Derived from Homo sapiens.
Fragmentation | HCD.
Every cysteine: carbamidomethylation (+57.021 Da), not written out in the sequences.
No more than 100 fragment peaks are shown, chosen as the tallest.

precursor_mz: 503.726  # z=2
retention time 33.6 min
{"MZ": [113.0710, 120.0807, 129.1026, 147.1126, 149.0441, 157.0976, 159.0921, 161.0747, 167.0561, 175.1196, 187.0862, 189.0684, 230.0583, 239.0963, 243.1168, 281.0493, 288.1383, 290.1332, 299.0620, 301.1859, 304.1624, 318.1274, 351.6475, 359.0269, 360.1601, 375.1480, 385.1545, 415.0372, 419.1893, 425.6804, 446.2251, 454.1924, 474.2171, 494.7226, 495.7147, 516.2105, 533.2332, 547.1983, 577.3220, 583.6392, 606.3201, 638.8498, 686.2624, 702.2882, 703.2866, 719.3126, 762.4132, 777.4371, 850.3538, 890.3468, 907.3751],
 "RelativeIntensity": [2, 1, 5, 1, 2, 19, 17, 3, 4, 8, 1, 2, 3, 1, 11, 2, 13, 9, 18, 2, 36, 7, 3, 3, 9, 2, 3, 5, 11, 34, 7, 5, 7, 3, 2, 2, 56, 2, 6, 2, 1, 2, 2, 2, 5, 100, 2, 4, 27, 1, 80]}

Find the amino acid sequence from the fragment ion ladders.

The uncharged mass of the precursor at m/z 503.726 (2+) is 1005.437 Da.

y ladder as read from the C-terminus, with water plus a proton (19.018) as the base:
y1 175.1196: +156.1018 = R
y2 304.1624: +129.0428 = E
y3 419.1893: +115.0269 = D
y4 533.2332: +114.0439 = N
y5 719.3126: +186.0794 = W
y6 850.3538: +131.0412 = M
y7 907.3751: +57.0213 = G
End of the y ladder to MH+: 99.07 = V

b series, read from the N-terminus, beginning at a proton (1.007):
b 157.0976: +156.0903 = perhaps R, or G + V (order unknown)
b 288.1383: +131.0407 = M
b 474.2171: +186.0788 = W
b 703.2866: +229.0695 = perhaps D + N (order unknown)
How far from the last b ion to MH+ minus water? 285.15 = perhaps E + R, or V + W (order unknown)

Spectrum assigned to VGMWNDER (calc. 1005.434 Da).

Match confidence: near certain
Interpreted peaks: y1 = 175.1196 | y2 = 304.1624 | y3 = 419.1893 | y4 = 533.2332 | y5 = 719.3126 | y5^2 = 360.1601 | y6 = 850.3538 | y6^2 = 425.6804 | y7 = 907.3751 | y7^2 = 454.1924 | b2 = 157.0976 | b3 = 288.1383 | b4 = 474.2171 | b6 = 703.2866 | y4-NH3 = 516.2105 | y5-NH3 = 702.2882 | y5-NH3^2 = 351.6475 | y7-NH3 = 890.3468 | b6-NH3 = 686.2624 | a2 = 129.1026 | a4 = 446.2251 | precursor-H2O^2 = 494.7226 | int(GM-CO) = 161.0747 | int(GM) = 189.0684 | int(MW-CO) = 290.1332 | int(MW) = 318.1274 | int(GMW) = 375.1480 | int(MWND) = 547.1983 | imm(W) = 159.0921